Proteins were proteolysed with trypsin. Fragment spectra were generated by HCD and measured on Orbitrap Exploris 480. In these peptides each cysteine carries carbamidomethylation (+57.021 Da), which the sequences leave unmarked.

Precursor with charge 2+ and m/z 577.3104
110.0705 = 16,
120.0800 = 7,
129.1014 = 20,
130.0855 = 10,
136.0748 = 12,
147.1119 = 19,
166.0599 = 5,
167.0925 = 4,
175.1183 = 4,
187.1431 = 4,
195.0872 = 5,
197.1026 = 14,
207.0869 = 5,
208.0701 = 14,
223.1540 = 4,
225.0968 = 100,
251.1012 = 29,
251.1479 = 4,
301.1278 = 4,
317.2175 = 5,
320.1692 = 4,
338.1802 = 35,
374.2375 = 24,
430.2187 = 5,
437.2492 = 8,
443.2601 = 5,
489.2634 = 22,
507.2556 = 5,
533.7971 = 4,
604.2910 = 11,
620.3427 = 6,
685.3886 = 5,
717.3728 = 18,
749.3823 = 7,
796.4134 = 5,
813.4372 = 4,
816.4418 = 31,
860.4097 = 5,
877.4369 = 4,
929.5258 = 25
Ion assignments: [(147.1119, "y(1)"), (317.2175, "y(3)"), (374.2375, "y(4)"), (489.2634, "y(5)"), (604.2910, "y(6)"), (717.3728, "y(7)"), (816.4418, "y(8)"), (929.5258, "y(9)"), (533.7971, "y(10)++"), (225.0968, "b(2)"), (338.1802, "b(3)"), (437.2492, "b(4)"), (129.1014, "y(1)-H2O"), (130.0855, "y(1)-NH3"), (207.0869, "b(2)-H2O"), (320.1692, "b(3)-H2O"), (197.1026, "a(2)"), (223.1540, "int HI-CO"), (251.1479, "int HI"), (110.0705, "imm. H")]
Candidates:
- SHIVLDN(+0.98)GGLK (99%)
Formula: C50H84N14O17
Calculated mass: 1152.6139 Da
Error: -6.6 ppm
Explained intensity: 73%
Cleavages seen: 9 of 10
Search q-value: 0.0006
Precursor neutral mass: 1152.606 Da